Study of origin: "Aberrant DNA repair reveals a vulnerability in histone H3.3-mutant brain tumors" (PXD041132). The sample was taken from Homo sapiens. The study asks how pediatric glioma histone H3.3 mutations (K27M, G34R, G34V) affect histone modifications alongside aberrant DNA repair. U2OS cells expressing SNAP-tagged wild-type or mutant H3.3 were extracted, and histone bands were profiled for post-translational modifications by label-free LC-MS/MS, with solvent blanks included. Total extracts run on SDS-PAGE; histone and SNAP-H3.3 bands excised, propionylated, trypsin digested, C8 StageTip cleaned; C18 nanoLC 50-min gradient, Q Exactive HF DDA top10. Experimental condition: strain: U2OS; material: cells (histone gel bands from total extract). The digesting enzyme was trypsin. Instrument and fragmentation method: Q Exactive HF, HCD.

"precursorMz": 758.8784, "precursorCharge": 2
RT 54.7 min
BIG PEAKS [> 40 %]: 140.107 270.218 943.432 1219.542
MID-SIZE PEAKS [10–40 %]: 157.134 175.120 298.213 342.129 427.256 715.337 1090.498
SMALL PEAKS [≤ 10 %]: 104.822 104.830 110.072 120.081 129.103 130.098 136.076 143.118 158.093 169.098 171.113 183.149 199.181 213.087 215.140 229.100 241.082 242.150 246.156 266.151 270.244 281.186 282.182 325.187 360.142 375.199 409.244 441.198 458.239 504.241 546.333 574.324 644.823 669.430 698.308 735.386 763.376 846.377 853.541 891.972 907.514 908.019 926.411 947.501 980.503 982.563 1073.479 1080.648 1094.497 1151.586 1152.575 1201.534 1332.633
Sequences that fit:
1. K[Propionyl]IEFPMPNEEAR (0.90)
Modified residues: propionylation on K1 | Precursor error: +2.0 ppm | Bond coverage: 10 of 11 | Source protein: 26S proteasome regulatory subunit 6A (PSMC3, P17980) | Protein positions: 351-362
What each peak is: 120.081 (immonium F); 157.134 (a1+); 158.093 (y1-NH3+); 175.120 (y1+); 229.100 (internal PM); 246.156 (y2+); 270.218 (a2+); 281.186 (b2-NH3+); 298.213 (b2+); 375.199 (y3+); 409.244 (b3-H2O+); 427.256 (b3+); 504.241 (y4+); 546.333 (a4+); 574.324 (b4+); 698.308 (y6-NH3+); 715.337 (y6+); 846.377 (y7+); 926.411 (y8-NH3+); 943.432 (y8+); 1073.479 (y9-NH3+); 1090.498 (y9+); 1201.534 (y10-H2O+); 1219.542 (y10+); 1332.633 (y11+)